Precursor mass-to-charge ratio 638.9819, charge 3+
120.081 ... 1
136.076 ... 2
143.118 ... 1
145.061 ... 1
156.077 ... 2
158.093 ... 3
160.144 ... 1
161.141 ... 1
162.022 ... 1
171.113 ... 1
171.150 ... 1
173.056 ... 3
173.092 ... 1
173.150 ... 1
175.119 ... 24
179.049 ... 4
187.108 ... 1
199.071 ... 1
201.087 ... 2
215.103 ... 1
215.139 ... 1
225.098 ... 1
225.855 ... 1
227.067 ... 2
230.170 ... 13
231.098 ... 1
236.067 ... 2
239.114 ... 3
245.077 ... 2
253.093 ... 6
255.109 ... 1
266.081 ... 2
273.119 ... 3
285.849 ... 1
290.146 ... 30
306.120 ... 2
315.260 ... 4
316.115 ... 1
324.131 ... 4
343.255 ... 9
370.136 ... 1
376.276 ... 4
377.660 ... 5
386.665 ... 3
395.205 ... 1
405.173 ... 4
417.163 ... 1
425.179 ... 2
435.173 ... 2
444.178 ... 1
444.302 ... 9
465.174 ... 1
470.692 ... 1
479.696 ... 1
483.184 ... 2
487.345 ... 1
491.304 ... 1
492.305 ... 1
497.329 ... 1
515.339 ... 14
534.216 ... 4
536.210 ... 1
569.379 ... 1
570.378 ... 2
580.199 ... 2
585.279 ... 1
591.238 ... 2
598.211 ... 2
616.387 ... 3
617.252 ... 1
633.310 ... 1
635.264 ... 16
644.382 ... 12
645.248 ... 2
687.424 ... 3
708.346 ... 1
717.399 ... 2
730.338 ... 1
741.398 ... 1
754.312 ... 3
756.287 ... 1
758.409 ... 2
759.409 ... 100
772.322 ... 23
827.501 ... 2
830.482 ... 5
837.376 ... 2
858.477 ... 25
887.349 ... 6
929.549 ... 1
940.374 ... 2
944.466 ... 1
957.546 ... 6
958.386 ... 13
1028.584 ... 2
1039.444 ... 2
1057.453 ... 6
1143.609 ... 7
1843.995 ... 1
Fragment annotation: 175.119 (y(1) +R) | 290.146 (y(2) +D) | 405.173 (y(3) +D) | 534.216 (y(4) +E) | 635.264 (y(5) +T) | 772.322 (y(6) +H) | 386.665 (y(6)^2) | 887.349 (y(7) +D) | 444.178 (y(7)^2) | 958.386 (y(8) +A) | 479.696 (y(8)^2) | 1057.453 (y(9) +V) | 343.255 (b(1) +[TMT6plex]-L) | 444.302 (b(2) +T) | 515.339 (b(3) +A) | 644.382 (b(4) +E) | 759.409 (b(5) +D) | 858.477 (b(6) +V) | 957.546 (b(7) +V) | 1028.584 (b(8) +A) | 1143.609 (b(9) +D) | 158.093 (y(1)-17) | 273.119 (y(2)-17) | 617.252 (y(5)-18) | 754.312 (y(6)-18) | 377.660 (y(6)-18^2) | 435.173 (y(7)-18^2) | 940.374 (y(8)-18) | 470.692 (y(8)-18^2) | 1039.444 (y(9)-18) | 497.329 (b(3)-18) | 741.398 (b(5)-18) | 315.260 (a(1)) | 487.345 (a(3)) | 616.387 (a(4)) | 830.482 (a(6)) | 929.549 (a(7)) | 633.310 (parent-17^3) | 143.118 (int(VA-28)) | 171.113 (int(VA)) | 173.092 (int(TA)) | 187.108 (int(DV-28)) | 201.087 (int(AE)) | 215.103 (int(DV)) | 225.098 (int(DH-28)) | 227.067 (int(ED-18)) | 231.098 (int(TE)) | 239.114 (int(HT)) | 245.077 (int(ED)) | 253.093 (int(DH)) | 316.115 (int(AED)) | 324.131 (int(ADH)) | 417.163 (int(TAED)) | 425.179 (int(ADHT)) | 483.184 (int(DHTE)) | 230.170 (tag ion)
Best hit: [TMT6plex]-LTAEDVVADHTEDDR, 0.99
Chemical formula: C76[13C]4H128N21[15N]O32; Theoretical neutral mass: 1913.9170 Da; Error: +3.6 ppm; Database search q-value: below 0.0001; From protein: Testis development-related protein (Tdrp, Q8C5P7)

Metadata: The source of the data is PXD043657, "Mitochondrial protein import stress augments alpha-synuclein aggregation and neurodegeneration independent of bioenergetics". Derived from Mus musculus. Sample details: material: spinal cord, Triton X-100 insoluble fraction; extract: 0.5% Triton X-100 insoluble fraction. Proteolytic enzyme: trypsin. Tandem mass spectra were obtained on Orbitrap Fusion Lumos.